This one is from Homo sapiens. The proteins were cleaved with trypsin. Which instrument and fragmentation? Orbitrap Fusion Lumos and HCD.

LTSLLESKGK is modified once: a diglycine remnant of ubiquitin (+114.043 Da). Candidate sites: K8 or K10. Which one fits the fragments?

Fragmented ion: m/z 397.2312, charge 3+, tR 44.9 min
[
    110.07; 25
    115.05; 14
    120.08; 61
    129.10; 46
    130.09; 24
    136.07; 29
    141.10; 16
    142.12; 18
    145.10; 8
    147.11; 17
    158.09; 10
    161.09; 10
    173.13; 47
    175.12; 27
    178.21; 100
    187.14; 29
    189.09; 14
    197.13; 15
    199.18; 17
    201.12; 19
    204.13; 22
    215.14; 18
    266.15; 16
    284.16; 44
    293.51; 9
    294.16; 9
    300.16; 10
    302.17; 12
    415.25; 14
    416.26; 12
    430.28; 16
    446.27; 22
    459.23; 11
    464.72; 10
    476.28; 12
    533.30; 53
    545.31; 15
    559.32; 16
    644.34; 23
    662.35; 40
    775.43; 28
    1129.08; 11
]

Evidence: y_1 at 147.11 and y_2 at 204.13. Fits K8. Does not fit K10. With the modification at K8, the peptide reads LTSLLESK(+114.04)GK.

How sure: 99%
Peak labels:
533.30 y_4
129.10 y_1-H2O
284.16 b_3-H2O
662.35 y_5
187.14 a_2
775.43 y_6
130.09 y_1-NH3
644.34 y_5-H2O
204.13 y_2
446.27 y_3
215.14 b_2
147.11 y_1
197.13 b_2-H2O
415.25 b_4
302.17 b_3